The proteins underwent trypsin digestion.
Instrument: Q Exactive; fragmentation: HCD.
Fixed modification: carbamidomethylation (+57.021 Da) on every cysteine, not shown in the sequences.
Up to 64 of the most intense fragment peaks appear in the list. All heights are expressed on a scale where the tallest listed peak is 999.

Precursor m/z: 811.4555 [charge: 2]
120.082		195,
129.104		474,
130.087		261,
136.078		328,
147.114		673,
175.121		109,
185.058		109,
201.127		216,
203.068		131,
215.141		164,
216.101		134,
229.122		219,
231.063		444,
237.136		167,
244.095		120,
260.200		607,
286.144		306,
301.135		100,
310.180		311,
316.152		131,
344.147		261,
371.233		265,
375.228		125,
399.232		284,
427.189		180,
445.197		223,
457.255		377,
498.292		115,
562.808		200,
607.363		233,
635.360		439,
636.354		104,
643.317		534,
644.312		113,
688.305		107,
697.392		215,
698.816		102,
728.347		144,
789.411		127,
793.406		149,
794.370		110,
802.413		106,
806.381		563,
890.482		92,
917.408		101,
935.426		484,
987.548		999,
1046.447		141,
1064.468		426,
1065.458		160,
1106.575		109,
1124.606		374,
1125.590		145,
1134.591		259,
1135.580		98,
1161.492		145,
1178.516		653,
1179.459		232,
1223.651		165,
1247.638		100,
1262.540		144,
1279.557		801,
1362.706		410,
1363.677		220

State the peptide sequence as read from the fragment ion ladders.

The precursor, m/z 811.4555 with charge state 2+, has neutral mass 1620.896 Da.

y ions read from the C-terminal end; the starting point is water plus a proton (19.018):
y1 147.114: +128.096 = K
y2 260.200: +113.086 = L/I
y3 375.228: +115.028 = D
y? 890.482: +515.254 = a gap that this step does not resolve
y? 987.548: +97.066 = P
y? 1124.606: +137.058 = H
Step from the final y ion to the whole peptide (MH+): 497.30 = a gap that this step does not resolve

From a start of one proton (1.007), the b ions read from the N-terminal end:
b2 229.122: +228.115 = a gap consistent with D + L/I, or E + V
b3 286.144: +57.022 = G
b4 399.232: +113.088 = L/I
b5 498.292: +99.060 = V
b6 635.360: +137.068 = H
b? 1134.591: +499.231 = a gap that this step does not resolve
b? 1362.706: +228.115 = a gap consistent with D + L/I, or E + V
Whole peptide (MH+, less water) minus the last b ion: 241.19 = a gap consistent with K + L/I

From b 1134.591, y 890.482 and the neutral mass: 402.16 = a gap that this step does not resolve
From b 1134.591, y 375.228 and the neutral mass: 113.09 = L/I

Putting the steps together: {228.115}GLVHP{402.16}LDLK. This is not a full sequence. Read L as L or I.

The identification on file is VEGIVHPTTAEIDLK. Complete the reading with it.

228.115: VE, 228.111 by calculation
402.16: TTAE, 402.175 by calculation
Total: 1620.872 Da calculated, 1620.896 Da from the precursor.

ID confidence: secure, 99%
Assigned peaks: 147.11 -> y1 +K | 260.20 -> y2 +L | 375.23 -> y3 +D | 890.48 -> y8 | 987.55 -> y9 +P | 1124.61 -> y10 +H | 562.81 -> y10²⁺ | 697.39 -> y13²⁺ +GIV | 229.12 -> b2 +VE | 286.14 -> b3 +G | 399.23 -> b4 +I | 498.29 -> b5 +V | 635.36 -> b6 +H | 1134.59 -> b11 | 1362.71 -> b13 +ID | 129.10 -> y1-H2O | 130.09 -> y1-NH3 | 201.13 -> a2 | 371.23 -> a4 | 607.36 -> a6